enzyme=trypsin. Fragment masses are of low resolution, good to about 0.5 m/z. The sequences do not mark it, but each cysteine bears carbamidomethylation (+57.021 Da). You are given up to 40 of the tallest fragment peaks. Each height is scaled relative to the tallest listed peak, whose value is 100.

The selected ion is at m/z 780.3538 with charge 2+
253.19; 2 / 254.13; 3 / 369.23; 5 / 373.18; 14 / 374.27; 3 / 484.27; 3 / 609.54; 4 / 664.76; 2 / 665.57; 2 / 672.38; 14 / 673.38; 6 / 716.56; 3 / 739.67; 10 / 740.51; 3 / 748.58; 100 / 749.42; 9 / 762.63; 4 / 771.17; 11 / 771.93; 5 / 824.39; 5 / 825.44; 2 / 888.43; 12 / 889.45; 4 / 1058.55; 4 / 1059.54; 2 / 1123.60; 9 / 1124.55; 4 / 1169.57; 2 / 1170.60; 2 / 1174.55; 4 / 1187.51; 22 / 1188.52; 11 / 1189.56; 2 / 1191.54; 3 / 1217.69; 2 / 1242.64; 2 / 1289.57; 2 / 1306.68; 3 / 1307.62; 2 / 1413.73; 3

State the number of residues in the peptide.
Its length is 13 residues.

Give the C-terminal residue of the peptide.
Residue: lysine (K).

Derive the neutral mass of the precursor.
From (m/z − 1.00728) × 2 we get 1558.693 Da.

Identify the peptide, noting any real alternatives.
RPDQM(ox)EDGLEPEK
Confidence: 99%

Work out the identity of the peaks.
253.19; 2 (?) / 254.13; 3 (b2) / 369.23; 5 (b3) / 373.18; 14 (y3) / 374.27; 3 (y3 isotope) / 484.27; 3 (y4-H2O) / 609.54; 4 (?) / 664.76; 2 (?) / 665.57; 2 (?) / 672.38; 14 (y6) / 673.38; 6 (y6 isotope) / 716.56; 3 (?) / 739.67; 10 (?) / 740.51; 3 (?) / 748.58; 100 (?) / 749.42; 9 (?) / 762.63; 4 (?) / 771.17; 11 (prec-H2O^2) / 771.93; 5 (?) / 824.39; 5 (?) / 825.44; 2 (?) / 888.43; 12 (b7) / 889.45; 4 (b7 isotope) / 1058.55; 4 (b9) / 1059.54; 2 (b9 isotope) / 1123.60; 9 (?) / 1124.55; 4 (?) / 1169.57; 2 (b10-H2O) / 1170.60; 2 (?) / 1174.55; 4 (y10-NH3) / 1187.51; 22 (b10) / 1188.52; 11 (b10 isotope) / 1189.56; 2 (?) / 1191.54; 3 (y10) / 1217.69; 2 (?) / 1242.64; 2 (?) / 1289.57; 2 (y11-NH3) / 1306.68; 3 (y11) / 1307.62; 2 (y11 isotope) / 1413.73; 3 (b12)

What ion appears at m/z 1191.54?
m/z 1191.54 is y10: the last 10 residues (QMEDGLEPEK), charge 1+.

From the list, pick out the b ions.
b2, b3, b7, b9, b10 and b12.

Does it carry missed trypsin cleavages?
It has none.

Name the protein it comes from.
Kinesin-like protein KIFC1 (KIFC1, Q9BW19), residues 38 to 50.